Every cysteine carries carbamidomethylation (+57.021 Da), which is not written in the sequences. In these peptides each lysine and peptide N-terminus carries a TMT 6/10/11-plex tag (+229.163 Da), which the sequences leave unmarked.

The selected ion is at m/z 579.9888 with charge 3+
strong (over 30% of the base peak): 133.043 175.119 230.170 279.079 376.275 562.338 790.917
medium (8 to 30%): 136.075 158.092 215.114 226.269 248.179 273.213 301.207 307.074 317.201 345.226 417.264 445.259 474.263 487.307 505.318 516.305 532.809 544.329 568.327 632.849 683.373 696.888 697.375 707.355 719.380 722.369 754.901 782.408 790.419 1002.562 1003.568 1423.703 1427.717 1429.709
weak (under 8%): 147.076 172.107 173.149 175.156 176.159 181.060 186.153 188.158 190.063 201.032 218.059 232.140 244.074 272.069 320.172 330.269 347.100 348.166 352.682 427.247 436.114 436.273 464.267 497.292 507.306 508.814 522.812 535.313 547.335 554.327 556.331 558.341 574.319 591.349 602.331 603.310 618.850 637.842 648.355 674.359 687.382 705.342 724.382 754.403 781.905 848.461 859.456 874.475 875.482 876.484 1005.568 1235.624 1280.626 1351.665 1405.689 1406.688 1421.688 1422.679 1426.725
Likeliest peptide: AYAGDKAEEIGR (prob. 0.99)
PTMs: only the fixed ones
Mass error: -1.0 ppm
Share of listed intensity explained: 34%
Cleavages seen: 10 of 11
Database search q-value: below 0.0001
Protein's organism: Homo sapiens
Measured neutral mass: 1736.945 Da
Peak identities:
| m/z | ion |
|---|---|
| 230.170 | tag ion |
| 175.119 | y1+ |
| 136.075 | Y immonium |
| 697.375 | b9++ |
| 516.305 | y7++ |
| 632.849 | b8++ |
| 707.355 | b5+ |
| 345.226 | y3+ |
| 301.207 | b1+ |
| 158.092 | y1-NH3+ |
| 719.380 | y11++ |
| 273.213 | a1+ |
| 544.329 | int DKA |
| 532.809 | b6++ |
| 568.327 | b7++ |
| 215.114 | y2-NH3+ |
| 474.263 | y4+ |
| 464.267 | b2+ |
| 535.313 | b3+ |
| 232.140 | y2+ |
| 507.306 | a3+ |
| 602.331 | y9++ |
| 637.842 | y10++ |
| 603.310 | y5+ |
| 574.319 | prec-NH3+++ |
| 436.273 | a2+ |
| 687.382 | int KAEE |
| 558.341 | int KAE |

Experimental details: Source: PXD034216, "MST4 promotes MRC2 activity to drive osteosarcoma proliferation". Material from Homo sapiens was analysed. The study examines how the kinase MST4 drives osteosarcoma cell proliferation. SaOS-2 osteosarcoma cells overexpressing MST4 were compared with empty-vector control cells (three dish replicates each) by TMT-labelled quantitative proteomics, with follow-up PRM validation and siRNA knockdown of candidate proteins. Proteins were cut into peptides with trypsin. Data were collected with HCD fragmentation on Orbitrap Fusion.